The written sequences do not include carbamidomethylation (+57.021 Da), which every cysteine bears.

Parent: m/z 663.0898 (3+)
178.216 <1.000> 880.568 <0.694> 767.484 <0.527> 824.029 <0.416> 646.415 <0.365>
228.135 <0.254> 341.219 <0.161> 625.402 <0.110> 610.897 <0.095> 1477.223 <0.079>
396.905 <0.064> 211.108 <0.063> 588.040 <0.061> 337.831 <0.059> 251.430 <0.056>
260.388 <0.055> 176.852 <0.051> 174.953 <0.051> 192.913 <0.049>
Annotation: 880.568 -> b_7, 767.484 -> b_6, 824.029 -> y_14^2, 646.415 -> y_12^2, 228.135 -> b_2, 341.219 -> b_3, 610.897 -> y_11^2, 211.108 -> b_2-NH3
Proposed peptides: {"VQLIK(+114.04)ALLALPIRPATR": "highly likely"}
Chemical formula: C91H163N27O22
Monoisotopic mass: 1986.2466 Da
Error: +0.5 ppm
Share of listed intensity explained: 61%
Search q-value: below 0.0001
Source protein: Retrotransposon Gag-like protein 8C (RTL8C, A6ZKI3)
Position in protein: 5-21
Residues the ladder does not order: V1-Q2, I4-K5, L8-R17

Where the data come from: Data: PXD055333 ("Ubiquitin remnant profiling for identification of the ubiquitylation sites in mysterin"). The origin of the sample is Homo sapiens. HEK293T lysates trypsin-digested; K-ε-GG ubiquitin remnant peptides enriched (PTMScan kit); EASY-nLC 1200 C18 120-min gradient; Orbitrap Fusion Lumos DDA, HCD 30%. The sample: strain: HEK293T; material: cells; extract: K-ε-GG ubiquitin remnant peptide enrichment. enzyme=trypsin. The instrument in this experiment was Orbitrap Fusion Lumos; ions were fragmented by HCD.